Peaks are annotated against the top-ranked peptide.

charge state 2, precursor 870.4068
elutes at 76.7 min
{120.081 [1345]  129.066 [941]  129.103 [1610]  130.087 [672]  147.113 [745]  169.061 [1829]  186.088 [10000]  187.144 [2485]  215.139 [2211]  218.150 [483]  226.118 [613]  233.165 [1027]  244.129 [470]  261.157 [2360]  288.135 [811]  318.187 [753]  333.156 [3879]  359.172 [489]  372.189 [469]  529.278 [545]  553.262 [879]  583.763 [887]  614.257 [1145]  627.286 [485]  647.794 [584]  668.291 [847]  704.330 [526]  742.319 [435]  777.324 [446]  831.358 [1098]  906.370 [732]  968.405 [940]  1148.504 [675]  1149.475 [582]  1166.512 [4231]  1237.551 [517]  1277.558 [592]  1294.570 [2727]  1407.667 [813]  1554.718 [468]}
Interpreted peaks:
* 147.113 = y1 +K
* 261.157 = y2 +N
* 553.262 = y4 +YE
* 668.291 = y5 +D
* 831.358 = y6 +Y
* 968.405 = y7 +H
* 1166.512 = y9 +PT
* 583.763 = y9++
* 1237.551 = y10 +A
* 1294.570 = y11 +G
* 647.794 = y11++
* 1407.667 = y12 +L
* 704.330 = y12++
* 1554.718 = y13 +F
* 186.088 = b2 +GQ
* 333.156 = b3 +F
* 129.103 = y1-H2O
* 130.087 = y1-NH3
* 244.129 = y2-NH3
* 372.189 = y3-H2O
* 1148.504 = y9-H2O
* 1149.475 = y9-NH3
* 1277.558 = y11-NH3
* 169.061 = b2-NH3
* 129.066 = internal-GA
* 226.118 = internal-GAP
* 614.257 = internal-PTHYD
* 777.324 = internal-PTHYDY
* 120.081 = imm F
Peptide: GQFLGAPTHYDYENK
Confidence: 0.99
Modified residues: none | Calculated mass: 1738.7951 Da | Precursor mass error: +2.3 ppm | Cleavages seen: 11 of 14

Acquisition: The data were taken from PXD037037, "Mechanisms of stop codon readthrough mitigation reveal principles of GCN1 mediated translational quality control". Species in the dataset: Caenorhabditis elegans and Homo sapiens. The protease here was trypsin. Mass spectrometer Q Exactive HF, fragmentation HCD.